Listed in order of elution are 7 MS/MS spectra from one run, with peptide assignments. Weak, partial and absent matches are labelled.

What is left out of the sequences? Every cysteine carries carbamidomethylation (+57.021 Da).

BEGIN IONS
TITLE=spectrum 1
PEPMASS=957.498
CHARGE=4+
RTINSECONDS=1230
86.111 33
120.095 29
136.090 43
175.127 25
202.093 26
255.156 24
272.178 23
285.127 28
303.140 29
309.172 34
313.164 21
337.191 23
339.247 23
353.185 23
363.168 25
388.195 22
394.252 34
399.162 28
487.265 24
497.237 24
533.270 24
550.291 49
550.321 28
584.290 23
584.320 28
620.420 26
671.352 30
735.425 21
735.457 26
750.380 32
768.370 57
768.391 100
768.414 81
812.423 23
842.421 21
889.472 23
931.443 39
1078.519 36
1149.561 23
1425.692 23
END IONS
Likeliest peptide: SNTLYAQLQPLKPALDPPNIQVYLAFYPSPSQPR 90%
Cleavages seen: 10 of 33
Peak identities:
  768.391 y7
  550.291 internal PPNIQ
  931.443 y8
  1078.519 y9
  750.380 y7-H2O
  671.352 y6
  303.140 b3
  285.127 b3-H2O
  584.320 y5
  620.420 internal PLKPAL
  363.168 internal YAQ
  497.237 internal PSPSQ
  487.265 y4
  272.178 y2
  1149.561 y10
  1425.692 y12

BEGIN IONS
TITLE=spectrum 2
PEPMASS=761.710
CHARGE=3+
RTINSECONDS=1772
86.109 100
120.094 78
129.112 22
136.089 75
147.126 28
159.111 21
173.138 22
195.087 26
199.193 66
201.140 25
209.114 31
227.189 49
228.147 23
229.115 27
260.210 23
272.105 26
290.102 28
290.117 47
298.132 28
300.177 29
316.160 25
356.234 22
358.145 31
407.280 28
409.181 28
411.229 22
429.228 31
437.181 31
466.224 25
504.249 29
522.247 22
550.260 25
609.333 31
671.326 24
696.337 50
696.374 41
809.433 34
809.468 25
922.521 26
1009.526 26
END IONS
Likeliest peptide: LLEWLNNEM[Oxidation]DSLISSDFLK 90%
Cleavages seen: 6 of 18
Peak identities:
  696.374 y6
  809.433 y7
  609.333 y5
  407.280 y3
  922.521 y8
  1009.526 y9

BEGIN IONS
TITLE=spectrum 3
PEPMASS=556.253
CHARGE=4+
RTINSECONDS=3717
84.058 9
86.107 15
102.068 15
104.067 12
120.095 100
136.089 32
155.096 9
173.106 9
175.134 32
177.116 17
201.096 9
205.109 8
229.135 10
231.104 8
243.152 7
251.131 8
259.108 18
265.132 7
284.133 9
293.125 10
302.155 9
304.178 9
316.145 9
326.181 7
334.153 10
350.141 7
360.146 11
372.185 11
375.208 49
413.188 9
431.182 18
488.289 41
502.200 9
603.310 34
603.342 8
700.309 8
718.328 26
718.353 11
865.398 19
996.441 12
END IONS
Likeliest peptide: ATEEIYEGFADMFDDLAER 90%
Cleavages seen: 7 of 18
Peak identities:
  375.208 y3
  488.289 y4
  603.310 y5
  718.328 y6
  865.398 y7
  431.182 b4
  996.441 y8
  360.146 internal TEE
  284.133 b3-H2O
  302.155 y5++
  700.309 y6-H2O

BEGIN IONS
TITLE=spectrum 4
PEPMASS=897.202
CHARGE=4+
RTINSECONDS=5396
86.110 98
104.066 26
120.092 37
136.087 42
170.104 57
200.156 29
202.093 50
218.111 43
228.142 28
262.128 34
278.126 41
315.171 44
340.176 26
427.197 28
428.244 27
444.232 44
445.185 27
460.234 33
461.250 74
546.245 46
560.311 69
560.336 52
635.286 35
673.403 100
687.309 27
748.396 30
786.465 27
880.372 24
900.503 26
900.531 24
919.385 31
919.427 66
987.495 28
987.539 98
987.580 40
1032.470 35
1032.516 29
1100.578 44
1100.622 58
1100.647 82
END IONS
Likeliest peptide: NMPQNSHAIGNIIGGFMQANYNILSNLIVGAGTR 60%
Peak identities:
  673.403 y7
  987.539 y10
  1100.647 y11
  461.250 y5
  560.311 y6
  315.171 y3-H2O
  444.232 y5-NH3
  635.286 internal PQNSHA
  1032.470 b10-H2O
  1032.516 y19-H2O++
  427.197 internal PQNS
  786.465 y8
  445.185 internal MQAN
  900.531 y9
  880.372 b8

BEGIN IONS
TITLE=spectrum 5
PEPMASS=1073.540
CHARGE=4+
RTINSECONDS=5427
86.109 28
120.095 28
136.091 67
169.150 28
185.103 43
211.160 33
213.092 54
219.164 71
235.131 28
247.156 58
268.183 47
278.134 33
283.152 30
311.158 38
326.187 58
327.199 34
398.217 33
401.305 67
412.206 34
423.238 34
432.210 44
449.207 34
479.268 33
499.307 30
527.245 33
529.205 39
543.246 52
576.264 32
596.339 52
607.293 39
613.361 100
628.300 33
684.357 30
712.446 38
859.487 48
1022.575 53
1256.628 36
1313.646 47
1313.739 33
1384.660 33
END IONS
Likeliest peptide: FVLVNAGSYALPLAQSMGYGLDLGCLPVAGSFYFVPDLLR 60%
Peak identities:
  613.361 y5
  136.091 y2-NH3++
  1022.575 y8
  596.339 y5-NH3
  859.487 y7
  1313.646 y11
  712.446 y6
  1256.628 y10
  327.199 internal LVN
  628.300 internal PLAQSM
  1384.660 y12
  684.357 b7-NH3
  499.307 y4-NH3

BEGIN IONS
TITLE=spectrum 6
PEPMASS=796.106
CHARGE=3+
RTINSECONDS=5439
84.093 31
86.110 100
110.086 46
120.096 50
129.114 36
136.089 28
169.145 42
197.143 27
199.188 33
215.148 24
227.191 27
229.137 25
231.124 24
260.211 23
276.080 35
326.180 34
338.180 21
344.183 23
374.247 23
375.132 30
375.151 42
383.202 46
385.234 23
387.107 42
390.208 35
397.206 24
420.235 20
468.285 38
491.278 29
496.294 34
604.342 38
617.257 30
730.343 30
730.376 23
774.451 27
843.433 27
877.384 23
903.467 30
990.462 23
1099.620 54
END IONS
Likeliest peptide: ILECDVIFLAIPVEGIIACLK 90%
Cleavages seen: 9 of 20
Peak identities:
  1099.620 y10
  604.342 y5
  199.188 a2
  375.132 internal CDV
  730.343 b6
  903.467 y8
  491.278 y4
  774.451 y7
  843.433 b7
  374.247 internal IFL
  990.462 b8
  420.235 y3

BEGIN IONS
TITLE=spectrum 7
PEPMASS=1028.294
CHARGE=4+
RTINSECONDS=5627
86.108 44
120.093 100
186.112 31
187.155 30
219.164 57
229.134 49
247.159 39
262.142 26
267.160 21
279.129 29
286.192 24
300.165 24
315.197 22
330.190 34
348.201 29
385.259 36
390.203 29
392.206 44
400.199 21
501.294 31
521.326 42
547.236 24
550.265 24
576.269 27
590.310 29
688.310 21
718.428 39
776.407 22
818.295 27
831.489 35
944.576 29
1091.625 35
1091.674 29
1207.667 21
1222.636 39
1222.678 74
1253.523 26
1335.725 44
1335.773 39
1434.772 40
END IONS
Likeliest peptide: VFTIANFFSSNHDFITGFFVVLTAVLMFLISLGASRK 60%
Peak identities:
  1222.678 y11
  229.134 b2-H2O
  1335.773 y12
  718.428 y7
  831.489 y8
  330.190 b3-H2O
  501.294 y5-NH3
  348.201 b3
  944.576 y9
  1091.674 y10
  286.192 y2-NH3
  776.407 b7-NH3

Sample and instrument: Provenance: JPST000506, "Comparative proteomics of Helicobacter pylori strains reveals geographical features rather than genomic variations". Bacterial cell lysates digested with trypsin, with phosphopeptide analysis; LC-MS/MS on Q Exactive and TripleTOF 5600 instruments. The sample: organism: Helicobacter pylori. Proteolytic enzyme: trypsin.